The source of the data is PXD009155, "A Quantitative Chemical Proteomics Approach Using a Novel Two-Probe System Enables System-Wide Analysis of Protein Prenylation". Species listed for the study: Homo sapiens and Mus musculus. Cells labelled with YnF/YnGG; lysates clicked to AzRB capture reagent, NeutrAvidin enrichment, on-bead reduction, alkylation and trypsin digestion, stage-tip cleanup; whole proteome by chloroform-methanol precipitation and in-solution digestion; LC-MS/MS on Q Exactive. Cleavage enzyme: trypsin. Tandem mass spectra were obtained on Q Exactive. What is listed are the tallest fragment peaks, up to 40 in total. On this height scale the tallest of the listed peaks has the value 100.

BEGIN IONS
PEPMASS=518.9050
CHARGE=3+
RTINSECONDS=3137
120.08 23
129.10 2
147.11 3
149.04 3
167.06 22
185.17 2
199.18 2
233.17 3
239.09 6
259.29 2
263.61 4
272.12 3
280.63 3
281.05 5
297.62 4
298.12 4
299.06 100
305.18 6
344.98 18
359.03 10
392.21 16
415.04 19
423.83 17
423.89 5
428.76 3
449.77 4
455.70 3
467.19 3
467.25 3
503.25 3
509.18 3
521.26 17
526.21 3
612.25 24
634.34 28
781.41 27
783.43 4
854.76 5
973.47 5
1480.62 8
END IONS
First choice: QWNNC(+57.02)AFLESSAK
Probability: 99%
Other candidates: n/a
Modifications: carbamidomethylation on C5 | Formula: C67H99N19O22S | Calculated mass: 1553.6933 Da | Intensity explained: 31% | Measured neutral mass: 1553.693 Da
Marked peaks: Imm-F 120.08; y1-H2O 129.10; y1 147.11; b2-NH3 298.12; y3 305.18; y4 392.21; y5-H2O 503.25; y5 521.26; b4-NH3 526.21; y6 634.34; y7 781.41